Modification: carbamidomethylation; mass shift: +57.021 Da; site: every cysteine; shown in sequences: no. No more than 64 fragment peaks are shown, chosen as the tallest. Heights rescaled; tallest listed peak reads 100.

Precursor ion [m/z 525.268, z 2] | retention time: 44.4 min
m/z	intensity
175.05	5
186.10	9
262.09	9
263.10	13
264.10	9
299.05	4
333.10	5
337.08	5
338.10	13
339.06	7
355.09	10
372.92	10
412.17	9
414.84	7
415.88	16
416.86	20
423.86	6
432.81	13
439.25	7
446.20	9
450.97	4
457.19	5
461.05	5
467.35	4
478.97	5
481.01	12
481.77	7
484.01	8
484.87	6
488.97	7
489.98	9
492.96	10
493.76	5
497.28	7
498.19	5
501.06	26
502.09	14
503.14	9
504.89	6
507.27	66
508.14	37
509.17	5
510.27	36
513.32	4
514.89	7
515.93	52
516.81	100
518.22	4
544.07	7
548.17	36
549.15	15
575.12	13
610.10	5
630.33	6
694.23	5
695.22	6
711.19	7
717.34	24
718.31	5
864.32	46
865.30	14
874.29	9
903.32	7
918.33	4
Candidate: GQM(ox)SLADLAK
Match confidence: 0.99
Mods: oxidation on M3
Formula: C43H76N12O16S
Explained intensity: 22%
Bond coverage: 5 of 9
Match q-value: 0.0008
Protein match: Xylose isomerase (xylA, Q7A9X4)
Protein's organism: Escherichia coli
Measured neutral mass: 1048.521 Da
Residues the ladder does not order: G1-Q2, L5-A6, D7-A9
Explained peaks: 186.10 = b2 | 333.10 = b3 | 432.81 = y8 2+ | 446.20 = y4 | 515.93 = precursor-H2O 2+ | 630.33 = y6 | 717.34 = y7 | 718.31 = y7 M+1 | 864.32 = y8 | 865.30 = y8 M+1 | 903.32 = b9

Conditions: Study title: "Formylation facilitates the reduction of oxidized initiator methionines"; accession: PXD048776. The biological material was derived from Escherichia coli. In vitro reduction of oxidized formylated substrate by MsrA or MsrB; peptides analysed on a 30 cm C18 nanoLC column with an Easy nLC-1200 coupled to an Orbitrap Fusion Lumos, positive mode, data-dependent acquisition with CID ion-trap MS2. Sample details: method: C18 nanoLC, Orbitrap Fusion Lumos, positive mode, DDA CID. Digestion of the proteins employed trypsin. Ions fragmented via CID. MS2 resolution: low (0.5 m/z tolerance).